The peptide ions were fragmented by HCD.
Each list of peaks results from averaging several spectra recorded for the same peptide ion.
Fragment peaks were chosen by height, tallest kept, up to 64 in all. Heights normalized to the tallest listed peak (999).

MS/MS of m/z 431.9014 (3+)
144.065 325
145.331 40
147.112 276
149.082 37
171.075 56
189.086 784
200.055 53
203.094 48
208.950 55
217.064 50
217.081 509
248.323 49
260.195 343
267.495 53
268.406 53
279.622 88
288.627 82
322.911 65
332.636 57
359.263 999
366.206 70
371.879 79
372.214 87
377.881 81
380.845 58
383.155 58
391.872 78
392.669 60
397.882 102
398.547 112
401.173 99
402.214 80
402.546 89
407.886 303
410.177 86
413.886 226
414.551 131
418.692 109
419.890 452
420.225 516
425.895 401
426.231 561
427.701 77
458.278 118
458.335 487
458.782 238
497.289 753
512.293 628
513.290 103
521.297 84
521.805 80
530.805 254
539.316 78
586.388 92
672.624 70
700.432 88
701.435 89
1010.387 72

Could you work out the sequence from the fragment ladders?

Converting the precursor at m/z 431.9014 (3+) to neutral mass gives 1292.682 Da.

With water plus a proton (19.018) as the starting point, the y ladder from the C-terminus reads:
y1 147.112: +128.094 = K
y2 260.195: +113.083 = L/I
y3 359.263: +99.068 = V
y4 458.335: +99.072 = V
y5 586.388: +128.053 = Q
y6 700.432: +114.044 = N
Going from the last y ion to the whole peptide (MH+): 593.26 = unidentified residues

Together the steps give (593.26 Da)NQVVLK, with each open stretch written as its mass. L is written for L/I.

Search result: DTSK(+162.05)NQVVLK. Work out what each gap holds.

Gap 593.26 -> DTSK(+162.05) (593.254)
Whole peptide: calculated 1292.682 Da, measured 1292.682.

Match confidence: 0.99
Ion assignments: 147.11: y1; 189.09: a2; 217.08: b2; 260.20: y2; 288.63: b4-H2O^2+; 359.26: y3; 425.90: prec-H2O^3+; 426.23: prec-H2O^3+ 13C; 458.34: y4; 586.39: y5; 700.43: y6